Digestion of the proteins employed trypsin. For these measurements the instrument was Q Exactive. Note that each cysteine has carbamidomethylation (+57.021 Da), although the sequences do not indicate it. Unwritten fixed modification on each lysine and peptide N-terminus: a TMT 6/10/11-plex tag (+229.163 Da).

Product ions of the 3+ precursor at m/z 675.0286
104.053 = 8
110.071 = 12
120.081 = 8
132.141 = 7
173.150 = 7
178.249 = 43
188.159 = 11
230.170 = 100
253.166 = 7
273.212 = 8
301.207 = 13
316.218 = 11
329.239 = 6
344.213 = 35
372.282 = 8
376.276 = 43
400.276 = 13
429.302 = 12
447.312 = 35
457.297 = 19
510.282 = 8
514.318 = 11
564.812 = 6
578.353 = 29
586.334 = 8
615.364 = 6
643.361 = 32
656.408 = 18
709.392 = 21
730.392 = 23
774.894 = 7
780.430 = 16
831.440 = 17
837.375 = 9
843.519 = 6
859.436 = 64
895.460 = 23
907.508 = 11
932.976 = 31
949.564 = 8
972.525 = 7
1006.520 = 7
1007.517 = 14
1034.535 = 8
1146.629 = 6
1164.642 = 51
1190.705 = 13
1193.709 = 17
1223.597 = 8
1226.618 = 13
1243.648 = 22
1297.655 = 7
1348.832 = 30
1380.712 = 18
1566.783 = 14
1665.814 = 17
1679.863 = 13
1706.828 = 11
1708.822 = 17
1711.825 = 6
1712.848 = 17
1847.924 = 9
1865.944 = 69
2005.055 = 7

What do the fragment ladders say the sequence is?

Since the precursor at m/z 675.0286 has charge 3+, its neutral mass is 2022.064 Da.

y ions, from the C-terminus, starting at water plus a proton (19.018):
y1 376.276: +357.258 = K(+229.16)
y2 447.312: +71.036 = A
y3 578.353: +131.041 = M
y4 709.392: +131.039 = M
y5 780.430: +71.038 = A
y6 895.460: +115.030 = D
y8 1164.642: +269.182 = tentatively L/I + R, order unknown
y10 1380.712: +216.070 = tentatively D + T, or E + S, order unknown
y ion 1566.783: +186.071 = tentatively W, or A + D, or E + G, order unknown
y ion 1679.863: +113.080 = L/I
Gap from the last y ion to MH+: 343.21 = N with the terminal +229.16

The b-ion series, read from the N-terminus, with a start of 1.007 (one proton):
b1 344.213: +343.206 = N with the terminal +229.16
b2 457.297: +113.084 = L/I
b3 514.318: +57.021 = G
b4 643.361: +129.043 = E
b5 730.392: +87.031 = S
b6 859.436: +129.044 = E
b7 972.525: +113.089 = L/I
b9 1243.648: +271.123 = tentatively D + R, order unknown

Joining the ladders at b 972.525 and y 895.460: 156.09 = R

The peptide NLGESEIRDAMMAK is the match, with a theoretical mass of 2022.064 Da. The ladders do not distinguish L from I.

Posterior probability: 99%
Fragment assignments:
- 376.276: y(1)
- 447.312: y(2)
- 578.353: y(3)
- 709.392: y(4)
- 780.430: y(5)
- 895.460: y(6)
- 1164.642: y(8)
- 1380.712: y(10)
- 1566.783: y(12)
- 1679.863: y(13)
- 344.213: b(1)
- 457.297: b(2)
- 514.318: b(3)
- 643.361: b(4)
- 730.392: b(5)
- 859.436: b(6)
- 972.525: b(7)
- 564.812: b(8)²⁺
- 1243.648: b(9)
- 1034.535: y(7)-NH3
- 1146.629: y(8)-H2O
- 774.894: y(12)-H2O²⁺
- 1226.618: b(9)-NH3
- 1297.655: b(10)-NH3
- 316.218: a(1)
- 429.302: a(2)
- 615.364: a(4)
- 831.440: a(6)
- 104.053: imm M
- 230.170: whole tag